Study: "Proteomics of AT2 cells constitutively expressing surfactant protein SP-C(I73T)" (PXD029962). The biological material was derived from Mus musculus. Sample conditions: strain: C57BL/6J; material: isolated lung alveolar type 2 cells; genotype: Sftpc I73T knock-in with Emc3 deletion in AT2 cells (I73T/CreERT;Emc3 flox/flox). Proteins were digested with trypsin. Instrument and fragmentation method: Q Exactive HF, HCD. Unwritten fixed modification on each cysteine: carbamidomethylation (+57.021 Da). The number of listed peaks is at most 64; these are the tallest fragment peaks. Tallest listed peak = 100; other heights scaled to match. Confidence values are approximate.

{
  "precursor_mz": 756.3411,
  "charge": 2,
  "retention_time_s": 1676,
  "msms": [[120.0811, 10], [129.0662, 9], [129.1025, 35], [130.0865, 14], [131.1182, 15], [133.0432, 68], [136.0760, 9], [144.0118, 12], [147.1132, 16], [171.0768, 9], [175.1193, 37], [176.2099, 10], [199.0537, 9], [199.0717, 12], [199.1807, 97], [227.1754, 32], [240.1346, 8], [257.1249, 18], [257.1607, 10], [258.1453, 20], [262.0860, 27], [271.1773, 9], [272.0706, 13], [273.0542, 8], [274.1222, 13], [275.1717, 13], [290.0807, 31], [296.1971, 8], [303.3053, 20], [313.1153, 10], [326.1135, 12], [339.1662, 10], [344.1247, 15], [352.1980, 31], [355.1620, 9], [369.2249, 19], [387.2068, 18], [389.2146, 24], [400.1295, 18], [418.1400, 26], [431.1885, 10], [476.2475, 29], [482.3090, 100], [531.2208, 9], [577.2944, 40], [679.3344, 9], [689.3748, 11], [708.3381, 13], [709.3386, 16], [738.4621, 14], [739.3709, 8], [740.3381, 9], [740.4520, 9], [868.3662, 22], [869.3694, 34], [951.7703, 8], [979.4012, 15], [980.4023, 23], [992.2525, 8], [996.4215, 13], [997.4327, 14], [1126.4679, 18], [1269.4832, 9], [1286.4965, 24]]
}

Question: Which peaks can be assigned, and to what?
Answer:
147.1132,y1
275.1717,y2
389.2146,y3
476.2475,y4
577.2944,y5
708.3381,y6
868.3662,y7
996.4215,y8
227.1754,b2
387.2068,b3
129.1025,y1-H2O
130.0865,y1-NH3
257.1607,y2-H2O
258.1453,y2-NH3
979.4012,y8-NH3
199.1807,a2
400.1295,int(CEQ-H2O)
418.1400,int(CEQ)
431.1885,int(TSNQ)
531.2208,int(LCEQ)
133.0432,C(cam) immonium
997.4327,y8 M+1

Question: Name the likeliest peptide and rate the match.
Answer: ILCEQCMTSNQK
Conf.: near certain, 99%

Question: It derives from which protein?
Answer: Transcriptional repressor p66-beta (Gatad2b, Q8VHR5), residues 440 to 451.

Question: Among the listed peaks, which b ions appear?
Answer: b2 and b3.

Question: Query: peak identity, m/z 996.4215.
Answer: m/z 996.4215 is y8: the last 8 residues (QCMTSNQK), charge 1+.

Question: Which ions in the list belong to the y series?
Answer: y1, y2, y3, y4, y5, y6, y7 and y8.